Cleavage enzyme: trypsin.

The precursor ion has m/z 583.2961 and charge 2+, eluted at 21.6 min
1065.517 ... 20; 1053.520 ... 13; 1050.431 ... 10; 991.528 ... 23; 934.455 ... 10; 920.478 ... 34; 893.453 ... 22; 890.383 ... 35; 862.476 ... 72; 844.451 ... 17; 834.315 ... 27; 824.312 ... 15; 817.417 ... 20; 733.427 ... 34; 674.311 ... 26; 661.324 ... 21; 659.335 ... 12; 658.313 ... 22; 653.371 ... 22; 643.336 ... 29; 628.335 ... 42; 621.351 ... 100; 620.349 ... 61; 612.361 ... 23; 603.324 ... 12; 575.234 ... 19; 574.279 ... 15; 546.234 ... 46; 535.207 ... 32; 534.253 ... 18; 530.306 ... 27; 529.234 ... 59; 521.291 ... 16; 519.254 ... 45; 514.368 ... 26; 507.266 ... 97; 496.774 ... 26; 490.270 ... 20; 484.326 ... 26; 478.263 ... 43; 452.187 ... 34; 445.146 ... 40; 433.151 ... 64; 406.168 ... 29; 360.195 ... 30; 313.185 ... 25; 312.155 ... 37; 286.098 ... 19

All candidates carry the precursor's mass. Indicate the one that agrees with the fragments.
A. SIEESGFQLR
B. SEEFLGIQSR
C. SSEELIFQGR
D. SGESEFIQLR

C
Count the b and y ions that match: 2 for A, 0 for B, 10 for C and 0 for D.

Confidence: 0.99
Peak labels: 507.266: y4 | 862.476: y7 | 433.151: b4 | 620.349: y5 | 546.234: b5 | 733.427: y6 | 360.195: y3 | 991.528: y8 | 286.098: b3-H2O | 844.451: y7-H2O | 603.324: y5-NH3 | 659.335: b6 | 934.455: b8